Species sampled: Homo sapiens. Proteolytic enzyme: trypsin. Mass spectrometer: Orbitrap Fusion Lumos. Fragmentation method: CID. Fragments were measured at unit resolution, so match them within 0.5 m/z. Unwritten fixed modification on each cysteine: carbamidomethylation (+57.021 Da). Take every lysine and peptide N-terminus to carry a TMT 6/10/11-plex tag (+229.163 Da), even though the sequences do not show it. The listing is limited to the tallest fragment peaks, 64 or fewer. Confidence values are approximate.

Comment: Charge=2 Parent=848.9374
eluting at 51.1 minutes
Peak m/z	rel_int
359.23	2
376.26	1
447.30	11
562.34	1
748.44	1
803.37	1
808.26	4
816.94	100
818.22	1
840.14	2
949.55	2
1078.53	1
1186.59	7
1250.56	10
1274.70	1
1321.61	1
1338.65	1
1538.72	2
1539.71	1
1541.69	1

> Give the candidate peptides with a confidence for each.
EM(ox)IENCLDAK
Estimated probability: 99%

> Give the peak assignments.
y2 447.30; b8 1250.56; prec-H2O++ 840.14; y6 949.55; b4 748.44; y3 562.34; y1 376.26

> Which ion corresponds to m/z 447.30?
m/z 447.30 is due to y2, that is, the last 2 residues (AK), charge 1+.

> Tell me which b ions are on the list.
b4 and b8.

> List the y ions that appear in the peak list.
y1, y2, y3 and y6.

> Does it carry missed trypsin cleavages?
There are none.